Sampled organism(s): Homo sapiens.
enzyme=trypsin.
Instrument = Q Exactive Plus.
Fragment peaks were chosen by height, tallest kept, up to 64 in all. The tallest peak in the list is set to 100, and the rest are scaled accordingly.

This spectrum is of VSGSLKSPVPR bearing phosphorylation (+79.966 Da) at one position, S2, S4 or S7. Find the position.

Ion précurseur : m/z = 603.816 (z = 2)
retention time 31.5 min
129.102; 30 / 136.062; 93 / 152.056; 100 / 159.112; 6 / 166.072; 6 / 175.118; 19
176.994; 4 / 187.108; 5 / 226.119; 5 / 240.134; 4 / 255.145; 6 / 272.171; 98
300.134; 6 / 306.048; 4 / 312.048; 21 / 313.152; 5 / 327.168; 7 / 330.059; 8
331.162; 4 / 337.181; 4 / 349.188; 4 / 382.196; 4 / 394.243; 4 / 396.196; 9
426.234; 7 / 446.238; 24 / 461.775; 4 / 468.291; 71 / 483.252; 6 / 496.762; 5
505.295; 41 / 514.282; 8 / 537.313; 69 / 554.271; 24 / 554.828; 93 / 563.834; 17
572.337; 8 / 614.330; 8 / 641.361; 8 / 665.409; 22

S7 is the site: VSGSLKS[Phospho]PVPR. Ion evidence (b(4) at 331.162, y(6)^2 at 382.196 and b(6) at 572.337) fits S7, not S4. There is a fit between b(2) at 187.108, b(4) at 331.162 and b(6) at 572.337 and S7, and none between b(2) at 187.108, b(4) at 331.162 and b(6) at 572.337 and S2.

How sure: firm, 99%
Matched peaks:
272.17: y(2)
554.83: precursor-H3PO4^2
468.29: y(4)
537.31: y(5)-H3PO4
505.30: y(10)-H3PO4^2
554.27: y(10)^2
665.41: y(6)-H3PO4
175.12: y(1)
641.36: b(7)-H3PO4
572.34: b(6)
426.23: b(5)-H2O
255.15: y(2)-NH3
159.11: a(2)
313.15: b(4)-H2O
187.11: b(2)
226.12: b(3)-H2O
461.78: y(9)-H3PO4^2
331.16: b(4)
382.20: y(6)^2